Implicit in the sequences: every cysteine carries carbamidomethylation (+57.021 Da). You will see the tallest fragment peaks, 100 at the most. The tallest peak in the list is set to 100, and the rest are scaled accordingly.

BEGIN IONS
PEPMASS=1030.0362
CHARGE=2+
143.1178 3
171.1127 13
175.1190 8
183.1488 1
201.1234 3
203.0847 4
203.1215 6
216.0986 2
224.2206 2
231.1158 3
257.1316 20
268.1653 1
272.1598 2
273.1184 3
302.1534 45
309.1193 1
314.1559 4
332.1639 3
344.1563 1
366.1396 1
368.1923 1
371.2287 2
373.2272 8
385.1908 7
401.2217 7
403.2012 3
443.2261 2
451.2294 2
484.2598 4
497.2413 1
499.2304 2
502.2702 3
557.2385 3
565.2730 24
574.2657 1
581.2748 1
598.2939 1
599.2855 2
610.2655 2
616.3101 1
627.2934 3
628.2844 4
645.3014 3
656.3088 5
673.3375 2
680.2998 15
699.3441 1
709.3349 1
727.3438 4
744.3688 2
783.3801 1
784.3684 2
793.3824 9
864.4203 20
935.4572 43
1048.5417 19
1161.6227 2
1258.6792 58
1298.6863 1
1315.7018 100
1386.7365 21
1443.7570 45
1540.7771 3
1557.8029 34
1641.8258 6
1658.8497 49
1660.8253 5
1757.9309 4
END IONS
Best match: VAMVTNGAGPIIAAIDNFER [confident, 99%]
Modifications: none | Calculated mass: 2058.0568 Da | Intensity explained: 90% | Backbone bonds with an ion: 17 of 19 | Protein match: CoA-binding protein (NVIE_003120, A0A060HMT2) | Taxon: Nitrososphaera viennensis | Precursor neutral mass: 2058.058 Da
Peak annotations:
143.1178  a2
171.1127  b2
175.1190  y1
201.1234  VT internal
203.0847  AM internal
203.1215  MV-28 internal
216.0986  TN internal
231.1158  MV internal
268.1653  GPI internal
273.1184  TNG internal
302.1534  b3
314.1559  MVT-18 internal
332.1639  MVT internal
344.1563  TNGA internal
373.2272  a4
401.2217  b4
403.2012  AMVT internal
451.2294  y3
484.2598  b5-18
502.2702  b5
565.2730  y4
599.2855  b6-17
616.3101  b6
656.3088  b7-17
673.3375  b7
680.2998  y5
727.3438  b8-17
744.3688  b8
783.3801  b9-18
784.3684  b9-17
793.3824  y6
864.4203  y7
935.4572  y8
1048.5417  y9
1161.6227  y10
1258.6792  y11
1315.7018  y12
1386.7365  y13
1443.7570  y14
1540.7771  y15-17
1557.8029  y15
1641.8258  y16-17
1658.8497  y16
1757.9309  y17

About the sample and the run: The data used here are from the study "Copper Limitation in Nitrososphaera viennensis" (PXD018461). The biological source of the sample is Nitrososphaera viennensis EN76. Conditions of this sample: strain: EN76; material: cells; treatment: copper limitation (TETA chelator); time: 13 days; extract: TRIzol protein extract. The protease here was trypsin. Spectra were acquired on Q Exactive Plus. These are deconvoluted peaks, so an ion of higher charge, the precursor included, can appear at its 1+ m/z.